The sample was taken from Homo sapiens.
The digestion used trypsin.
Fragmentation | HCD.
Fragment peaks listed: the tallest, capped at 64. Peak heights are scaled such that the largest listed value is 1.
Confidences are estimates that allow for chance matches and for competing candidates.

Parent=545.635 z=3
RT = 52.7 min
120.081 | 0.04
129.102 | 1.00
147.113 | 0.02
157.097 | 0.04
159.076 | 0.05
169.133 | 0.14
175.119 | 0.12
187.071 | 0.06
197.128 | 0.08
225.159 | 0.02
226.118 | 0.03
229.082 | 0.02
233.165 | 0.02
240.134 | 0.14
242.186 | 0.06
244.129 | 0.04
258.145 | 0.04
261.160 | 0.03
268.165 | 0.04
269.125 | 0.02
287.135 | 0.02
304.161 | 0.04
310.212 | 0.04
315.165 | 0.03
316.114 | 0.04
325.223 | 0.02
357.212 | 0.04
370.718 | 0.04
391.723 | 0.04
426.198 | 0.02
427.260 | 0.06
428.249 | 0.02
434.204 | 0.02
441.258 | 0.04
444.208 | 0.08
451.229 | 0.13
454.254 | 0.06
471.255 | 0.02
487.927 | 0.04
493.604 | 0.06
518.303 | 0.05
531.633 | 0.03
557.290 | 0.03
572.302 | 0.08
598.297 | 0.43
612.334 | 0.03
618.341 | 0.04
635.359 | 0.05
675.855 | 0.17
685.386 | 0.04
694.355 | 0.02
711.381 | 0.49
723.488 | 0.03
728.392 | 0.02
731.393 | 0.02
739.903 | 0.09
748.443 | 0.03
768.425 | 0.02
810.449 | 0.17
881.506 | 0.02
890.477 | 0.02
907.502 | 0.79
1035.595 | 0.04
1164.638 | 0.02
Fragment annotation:
- 120.081: imm. F
- 129.102: a1
- 157.097: b1
- 159.076: int DA-CO
- 169.133: int PV-CO
- 175.119: y1
- 187.071: int DA
- 197.128: int PV
- 226.118: y3++
- 233.165: int LF-CO
- 240.134: int EK-H2O
- 244.129: int KD
- 258.145: int EK
- 261.160: int LF
- 268.165: b2-NH3
- 287.135: y2-NH3
- 304.161: y2
- 310.212: int PVL
- 315.165: int KDA
- 316.114: int DAE
- 325.223: int KPV
- 434.204: y3-NH3
- 444.208: int KDAE
- 451.229: y3
- 454.254: y7++
- 471.255: b4
- 493.604: y12+++
- 518.303: y8++
- 598.297: y4
- 618.341: y10++
- 675.855: y11++
- 694.355: y5-NH3
- 711.381: y5
- 728.392: b6
- 731.393: y12-NH3++
- 739.903: y12++
- 810.449: y6
- 890.477: y7-NH3
- 907.502: y7
- 1035.595: y8
- 1164.638: y9
Sequences that fit:
#1 [+43.0058]-LKDAEKPVLFFER | 99%
Modifications: carbamylation on the N-terminus; Molecular formula: C76H119N19O21; Monoisotopic mass: 1633.8828 Da; Bonds covered: 12 of 12; From protein: Deoxycytidine kinase (DCK, P27707); Residues: 116-128; Taxon: Homo sapiens